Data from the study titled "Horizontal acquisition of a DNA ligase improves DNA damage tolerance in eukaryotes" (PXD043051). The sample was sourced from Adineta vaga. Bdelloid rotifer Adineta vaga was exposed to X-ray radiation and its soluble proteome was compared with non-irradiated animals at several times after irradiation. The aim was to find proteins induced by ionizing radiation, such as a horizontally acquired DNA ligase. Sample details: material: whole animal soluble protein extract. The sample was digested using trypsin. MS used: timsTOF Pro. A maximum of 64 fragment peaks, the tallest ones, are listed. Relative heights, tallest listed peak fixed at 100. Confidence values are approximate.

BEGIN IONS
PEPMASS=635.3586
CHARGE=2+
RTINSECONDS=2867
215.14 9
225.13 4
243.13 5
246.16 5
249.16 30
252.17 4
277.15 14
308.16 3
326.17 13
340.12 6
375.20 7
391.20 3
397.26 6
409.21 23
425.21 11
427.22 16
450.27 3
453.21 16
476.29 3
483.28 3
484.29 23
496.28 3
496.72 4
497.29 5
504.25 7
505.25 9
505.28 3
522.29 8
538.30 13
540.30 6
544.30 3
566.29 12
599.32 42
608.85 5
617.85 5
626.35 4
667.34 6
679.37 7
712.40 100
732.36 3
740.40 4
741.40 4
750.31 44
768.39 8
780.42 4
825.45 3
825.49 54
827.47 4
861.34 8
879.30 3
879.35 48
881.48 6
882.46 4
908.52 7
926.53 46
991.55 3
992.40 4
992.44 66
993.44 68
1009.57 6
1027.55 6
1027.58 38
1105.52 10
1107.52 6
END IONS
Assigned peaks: y3 +HLK at 397.26, y4 +S at 484.29, y5 +D at 599.32, y6 +L at 712.40, y7 +I at 825.49, y8 +T at 926.53, y9 +T at 1027.58, b2 +EL at 243.13, y8-H2O at 908.52, y9-H2O at 1009.57, y9-H2O(2+) at 505.28, b2-H2O at 225.13, b3-H2O at 326.17, b4-H2O at 427.22, b5-H2O at 540.30, a2 at 215.14, prec-H2O(2+) at 626.35, internal-DSH at 340.12, internal-LDSH at 453.21
Candidates, best first:
* ELTTILDSHLK (0.99)
Chemical formula: C56H96N14O19
Error: +4.0 ppm
Intensity explained: 45%